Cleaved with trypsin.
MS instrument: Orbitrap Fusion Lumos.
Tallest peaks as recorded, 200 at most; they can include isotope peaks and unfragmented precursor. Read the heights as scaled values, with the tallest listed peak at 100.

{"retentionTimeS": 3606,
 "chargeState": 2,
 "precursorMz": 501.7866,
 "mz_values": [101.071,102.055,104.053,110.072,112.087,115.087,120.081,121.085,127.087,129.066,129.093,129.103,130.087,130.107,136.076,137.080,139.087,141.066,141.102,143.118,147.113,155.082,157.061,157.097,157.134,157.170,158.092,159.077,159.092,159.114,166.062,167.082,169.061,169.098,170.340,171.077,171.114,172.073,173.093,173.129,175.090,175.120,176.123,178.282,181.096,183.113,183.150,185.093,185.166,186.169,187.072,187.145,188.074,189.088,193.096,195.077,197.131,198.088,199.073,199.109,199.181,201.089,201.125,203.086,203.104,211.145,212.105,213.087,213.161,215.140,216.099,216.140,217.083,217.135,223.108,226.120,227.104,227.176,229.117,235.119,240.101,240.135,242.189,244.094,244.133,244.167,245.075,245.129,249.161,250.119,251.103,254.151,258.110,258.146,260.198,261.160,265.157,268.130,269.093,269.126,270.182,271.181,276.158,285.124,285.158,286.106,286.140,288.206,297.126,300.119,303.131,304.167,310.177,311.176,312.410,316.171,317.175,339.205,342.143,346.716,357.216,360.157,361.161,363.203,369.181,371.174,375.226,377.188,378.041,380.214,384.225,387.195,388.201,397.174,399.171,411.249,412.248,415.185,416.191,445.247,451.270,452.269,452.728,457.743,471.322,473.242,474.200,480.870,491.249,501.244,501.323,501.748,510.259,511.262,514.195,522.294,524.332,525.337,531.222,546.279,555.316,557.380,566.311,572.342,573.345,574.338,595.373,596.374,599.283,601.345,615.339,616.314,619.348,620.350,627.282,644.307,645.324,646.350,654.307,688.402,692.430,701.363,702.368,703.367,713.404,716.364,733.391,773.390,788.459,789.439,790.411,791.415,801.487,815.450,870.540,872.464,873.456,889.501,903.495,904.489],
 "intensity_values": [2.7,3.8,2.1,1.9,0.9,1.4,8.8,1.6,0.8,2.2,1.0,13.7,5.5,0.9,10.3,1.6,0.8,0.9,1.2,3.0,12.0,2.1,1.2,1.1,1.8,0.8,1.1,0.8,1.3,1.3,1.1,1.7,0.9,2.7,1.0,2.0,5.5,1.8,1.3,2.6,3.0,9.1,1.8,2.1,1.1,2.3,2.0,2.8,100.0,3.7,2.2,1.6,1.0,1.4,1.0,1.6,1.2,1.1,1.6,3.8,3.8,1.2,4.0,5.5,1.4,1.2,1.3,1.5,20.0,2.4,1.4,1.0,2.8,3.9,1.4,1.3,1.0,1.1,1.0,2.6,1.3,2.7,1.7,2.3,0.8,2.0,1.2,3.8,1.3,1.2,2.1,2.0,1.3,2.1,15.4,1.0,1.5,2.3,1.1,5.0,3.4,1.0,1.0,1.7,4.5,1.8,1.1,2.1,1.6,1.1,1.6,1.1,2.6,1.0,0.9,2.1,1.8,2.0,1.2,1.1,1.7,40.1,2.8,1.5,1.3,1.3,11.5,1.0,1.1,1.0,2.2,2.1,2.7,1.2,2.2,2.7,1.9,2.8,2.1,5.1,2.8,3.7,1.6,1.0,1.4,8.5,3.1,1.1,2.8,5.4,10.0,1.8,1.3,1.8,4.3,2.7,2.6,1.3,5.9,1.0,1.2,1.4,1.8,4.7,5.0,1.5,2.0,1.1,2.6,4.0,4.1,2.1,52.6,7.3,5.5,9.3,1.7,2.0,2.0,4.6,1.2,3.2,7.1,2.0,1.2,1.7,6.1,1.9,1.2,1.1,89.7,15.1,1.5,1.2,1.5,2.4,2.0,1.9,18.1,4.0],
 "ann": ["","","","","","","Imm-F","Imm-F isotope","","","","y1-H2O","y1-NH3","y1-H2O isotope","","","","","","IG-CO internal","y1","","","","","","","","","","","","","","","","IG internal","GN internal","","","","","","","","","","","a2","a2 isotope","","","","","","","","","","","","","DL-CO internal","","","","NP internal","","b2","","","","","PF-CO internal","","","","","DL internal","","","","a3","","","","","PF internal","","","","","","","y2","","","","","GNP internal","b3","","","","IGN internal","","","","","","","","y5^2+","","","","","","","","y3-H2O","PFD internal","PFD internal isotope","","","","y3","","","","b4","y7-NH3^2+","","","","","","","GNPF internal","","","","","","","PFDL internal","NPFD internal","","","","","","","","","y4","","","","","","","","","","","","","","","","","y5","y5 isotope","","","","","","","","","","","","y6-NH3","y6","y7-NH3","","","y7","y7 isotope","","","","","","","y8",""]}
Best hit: VIGNPFDLK
ID confidence: 0.99
Mods: none
Molecular formula: C47H75N11O13
Error: +4.1 ppm
Share of listed intensity explained: 59%
Backbone bonds with an ion: 8 of 8
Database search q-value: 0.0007
Order not fixed by the main ion series: none